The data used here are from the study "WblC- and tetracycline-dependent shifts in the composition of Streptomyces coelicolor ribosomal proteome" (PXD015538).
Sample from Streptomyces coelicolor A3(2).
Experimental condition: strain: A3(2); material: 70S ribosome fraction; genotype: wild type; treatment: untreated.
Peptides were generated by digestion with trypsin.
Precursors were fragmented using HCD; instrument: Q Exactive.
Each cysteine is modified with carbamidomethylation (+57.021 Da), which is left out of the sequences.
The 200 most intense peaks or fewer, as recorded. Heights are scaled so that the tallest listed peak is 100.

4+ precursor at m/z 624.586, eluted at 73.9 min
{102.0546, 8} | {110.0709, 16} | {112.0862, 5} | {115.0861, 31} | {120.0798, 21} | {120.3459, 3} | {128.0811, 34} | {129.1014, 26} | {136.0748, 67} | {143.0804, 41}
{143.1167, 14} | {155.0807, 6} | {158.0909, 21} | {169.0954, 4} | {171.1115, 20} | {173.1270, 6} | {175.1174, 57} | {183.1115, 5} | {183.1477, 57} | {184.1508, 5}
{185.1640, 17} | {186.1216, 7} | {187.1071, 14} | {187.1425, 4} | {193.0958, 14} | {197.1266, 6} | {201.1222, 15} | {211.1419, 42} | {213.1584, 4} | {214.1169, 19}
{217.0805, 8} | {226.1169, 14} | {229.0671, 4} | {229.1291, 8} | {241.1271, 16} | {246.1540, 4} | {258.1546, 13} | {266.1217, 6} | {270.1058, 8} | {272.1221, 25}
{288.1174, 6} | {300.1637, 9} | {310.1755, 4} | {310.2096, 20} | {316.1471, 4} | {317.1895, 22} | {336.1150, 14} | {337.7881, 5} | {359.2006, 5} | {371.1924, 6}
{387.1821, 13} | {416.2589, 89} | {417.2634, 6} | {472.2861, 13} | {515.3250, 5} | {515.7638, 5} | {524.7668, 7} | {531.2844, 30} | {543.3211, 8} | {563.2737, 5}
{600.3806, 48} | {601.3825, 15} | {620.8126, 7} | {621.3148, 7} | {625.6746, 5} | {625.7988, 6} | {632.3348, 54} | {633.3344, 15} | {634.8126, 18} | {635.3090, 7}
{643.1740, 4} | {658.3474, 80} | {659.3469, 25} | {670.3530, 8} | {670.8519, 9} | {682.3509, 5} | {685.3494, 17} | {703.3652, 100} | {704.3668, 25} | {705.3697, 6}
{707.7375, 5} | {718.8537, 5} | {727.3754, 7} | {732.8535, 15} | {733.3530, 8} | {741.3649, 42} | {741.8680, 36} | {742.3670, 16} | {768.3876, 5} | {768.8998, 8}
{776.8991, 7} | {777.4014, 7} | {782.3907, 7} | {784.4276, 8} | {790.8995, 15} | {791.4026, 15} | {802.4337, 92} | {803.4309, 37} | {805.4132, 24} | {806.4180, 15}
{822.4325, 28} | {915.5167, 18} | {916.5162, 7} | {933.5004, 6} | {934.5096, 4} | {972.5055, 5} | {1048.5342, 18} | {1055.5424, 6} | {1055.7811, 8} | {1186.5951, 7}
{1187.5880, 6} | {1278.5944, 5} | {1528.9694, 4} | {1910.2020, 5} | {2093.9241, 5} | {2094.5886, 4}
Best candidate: TRTLADFKDGYVNVLVATDVAAR
Confidence in the match: 99%
Mods: none
Theoretical neutral mass: 2494.3180 Da
Intensity explained: 66%
Cleavages seen: 19 of 22
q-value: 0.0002
Protein match: ATP-dependent RNA helicase (SCO4096, Q9RKJ0)
Protein positions: 340-362
Species: Streptomyces coelicolor
Precursor neutral mass: 2494.315 Da
Residues whose order the peaks leave open: T1-R2, G10-Y11, V12-N13
Fragment annotation:
- y1, 175.12
- y2, 246.15
- y3, 317.19
- y4, 416.26
- y5, 531.28
- y6, 632.33
- y7, 703.37
- y8, 802.43
- y9, 915.52
- b2, 258.15
- b3, 359.20
- b4, 472.29
- b5, 543.32
- b6, 658.35
- b7, 805.41
- b8, 933.50
- b9, 1048.53
- b9 2+, 524.77
- b11 2+, 634.81
- b13 2+, 741.36
- b14 2+, 790.90
- y1-NH3, 158.09
- y2-NH3, 229.13
- y3-NH3, 300.16
- y7-H2O, 685.35
- y8-H2O, 784.43
- b2-NH3, 241.13
- b9-H2O 2+, 515.76
- b13-NH3 2+, 732.85
- b14-NH3 2+, 782.39
- a5, 515.33
- VA-CO internal, 143.12
- VA internal, 171.11
- VL-CO internal, 185.16
- VN-CO internal, 186.12
- VL internal, 213.16
- VN internal, 214.12
- TD internal, 217.08
- ATD-H2O internal, 270.11
- ATD internal, 288.12
- TDV internal, 316.15
- DGY internal, 336.12
- VATD internal, 387.18
- Imm-R-NH3, 112.09
- Imm-F, 120.08
- Imm-Y, 136.07
- y4 13C, 417.26
- y6 13C, 633.33
- b11 2+ 13C, 635.31
- b6 13C, 659.35
- y7 13C, 704.37
- y7 13C2, 705.37
- b13-NH3 2+ 13C, 733.35
- b13 2+ 13C, 741.87
- b13 2+ 13C2, 742.37
- b14 2+ 13C, 791.40
- y8 13C, 803.43
- b7 13C, 806.42
- y9 13C, 916.52
- b8 13C, 934.51
Likely interfering peptide: AAEVPIVVAVNKIDVEGADPTKVR, charge 4, m/z 623.35; its peaks: b2 143.08, b3 272.12, b4 371.19, y5 600.38, y9 972.51, y11 1186.60